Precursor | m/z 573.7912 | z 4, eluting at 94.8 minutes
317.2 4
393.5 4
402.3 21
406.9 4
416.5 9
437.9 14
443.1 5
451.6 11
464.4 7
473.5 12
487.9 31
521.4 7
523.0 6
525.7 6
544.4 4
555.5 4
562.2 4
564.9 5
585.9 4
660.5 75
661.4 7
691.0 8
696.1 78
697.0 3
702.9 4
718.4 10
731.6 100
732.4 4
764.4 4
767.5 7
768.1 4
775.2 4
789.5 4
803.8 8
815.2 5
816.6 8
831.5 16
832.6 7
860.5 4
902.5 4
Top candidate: YHNVFGIAAYDNDPLREGIK [confident, 99%]
PTMs: none
Molecular formula: C104H154N28O31
Calculated monoisotopic mass: 2291.1335 Da
Precursor mass error: +1.0 ppm
Share of listed intensity explained: 62%
Bond coverage: 7 of 19
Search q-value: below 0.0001
Neutral mass: 2291.136 Da
Annotation:
317.2: y3
660.5: y11²⁺
696.1: y12²⁺
731.6: y13²⁺
816.6: y15²⁺
718.4: b6
831.5: b7
416.5: b7²⁺
902.5: b8
451.6: b8²⁺
789.5: b14²⁺
832.6: b7 isotope

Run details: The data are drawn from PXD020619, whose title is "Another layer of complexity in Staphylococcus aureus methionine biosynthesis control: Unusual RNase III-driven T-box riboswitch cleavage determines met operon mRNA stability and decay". Biological source: Staphylococcus aureus subsp. aureus str. Newman. Enzyme used for proteolysis: trypsin. Fragmentation method: CID. Fragment tolerance: 0.5 m/z.